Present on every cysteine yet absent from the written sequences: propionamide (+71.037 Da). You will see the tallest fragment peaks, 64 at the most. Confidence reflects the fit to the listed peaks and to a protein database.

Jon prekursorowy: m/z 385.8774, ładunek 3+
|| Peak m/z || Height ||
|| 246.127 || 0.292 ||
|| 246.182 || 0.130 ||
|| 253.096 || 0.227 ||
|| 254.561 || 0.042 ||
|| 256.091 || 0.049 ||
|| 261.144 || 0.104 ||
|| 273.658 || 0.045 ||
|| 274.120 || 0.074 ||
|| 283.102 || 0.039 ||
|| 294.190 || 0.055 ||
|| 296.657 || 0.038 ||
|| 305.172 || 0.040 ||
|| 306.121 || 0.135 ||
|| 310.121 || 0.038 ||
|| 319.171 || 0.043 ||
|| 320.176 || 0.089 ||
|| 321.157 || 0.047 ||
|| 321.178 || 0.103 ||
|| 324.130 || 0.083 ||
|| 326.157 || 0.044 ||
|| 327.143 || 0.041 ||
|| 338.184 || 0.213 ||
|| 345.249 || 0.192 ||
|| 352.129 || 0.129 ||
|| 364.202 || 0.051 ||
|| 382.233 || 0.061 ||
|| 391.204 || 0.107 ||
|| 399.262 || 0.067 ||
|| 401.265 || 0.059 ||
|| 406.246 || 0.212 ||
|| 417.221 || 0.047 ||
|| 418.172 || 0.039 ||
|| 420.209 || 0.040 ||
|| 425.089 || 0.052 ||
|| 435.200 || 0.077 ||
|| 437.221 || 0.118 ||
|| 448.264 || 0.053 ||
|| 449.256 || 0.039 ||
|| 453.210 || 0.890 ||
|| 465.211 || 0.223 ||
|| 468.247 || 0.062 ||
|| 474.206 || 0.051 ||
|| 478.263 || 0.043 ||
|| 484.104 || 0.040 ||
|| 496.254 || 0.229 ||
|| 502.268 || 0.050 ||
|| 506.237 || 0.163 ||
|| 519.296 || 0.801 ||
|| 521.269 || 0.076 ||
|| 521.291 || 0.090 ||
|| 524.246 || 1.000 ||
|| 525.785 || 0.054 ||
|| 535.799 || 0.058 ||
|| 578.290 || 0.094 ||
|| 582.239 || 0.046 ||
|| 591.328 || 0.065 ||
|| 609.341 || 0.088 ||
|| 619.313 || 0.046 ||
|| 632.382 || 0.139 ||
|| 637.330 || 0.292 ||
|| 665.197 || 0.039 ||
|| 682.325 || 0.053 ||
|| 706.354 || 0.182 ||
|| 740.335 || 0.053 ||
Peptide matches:
* SLHDALCVVK: 99%
Modified residues: only the fixed ones; Mass error: -1.2 ppm; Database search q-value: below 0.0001; Protein's organism: Homo sapiens
Peak annotations: internal-CV-CO (246.127), y2 (246.182), internal-HD (253.096), internal-CV (274.120), b6(2+) (319.171), b3-H2O (320.176), internal-HDA (324.130), b3 (338.184), y3 (345.249), b4-H2O (435.200), b4 (453.210), internal-DALC (474.206), y8(2+) (478.263), b9-H2O(2+) (496.254), y4-NH3 (502.268), b5-H2O (506.237), y4 (519.296), b5 (524.246), y9-H2O(2+) (525.785), a6 (609.341), b6-H2O (619.313), y5 (632.382), b6 (637.330)

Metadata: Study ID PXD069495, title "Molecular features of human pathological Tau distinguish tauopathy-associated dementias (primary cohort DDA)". Species sampled: Homo sapiens. The peptides result from digestion with trypsin. Recorded on timsTOF Pro.